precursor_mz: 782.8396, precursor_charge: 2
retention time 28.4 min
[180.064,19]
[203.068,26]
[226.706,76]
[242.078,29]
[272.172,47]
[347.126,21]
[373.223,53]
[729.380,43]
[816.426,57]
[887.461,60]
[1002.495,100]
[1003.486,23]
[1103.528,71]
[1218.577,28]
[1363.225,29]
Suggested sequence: GSDSDTDASNLETPR
Confidence: secure, 99%
Other possibilities: none
Modifications: none
Molecular formula: C60H97N19O30
Precursor error: -0.1 ppm
Intensity explained: 79%
Backbone bonds with an ion: 8 of 14
Protein's organism: Homo sapiens
Order taken from the database: G1-S4, N10-E12, P14-R15
Fragment ions: 272.17 y2, 373.22 y3, 729.38 y6, 816.43 y7, 887.46 y8, 1002.50 y9, 1103.53 y10, 1218.58 y11, 347.13 b4, 242.08 b3-H2O, 203.07 int(SD)

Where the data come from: Species of origin: Homo sapiens. Sample conditions: strain: HEK293T; material: nuclear extract; extract: pull-down with biotinylated G4-containing core promoter DNA; treatment: vehicle (DMSO). The enzyme used for digestion was trypsin. Measured on Orbitrap Exploris 480 (HCD).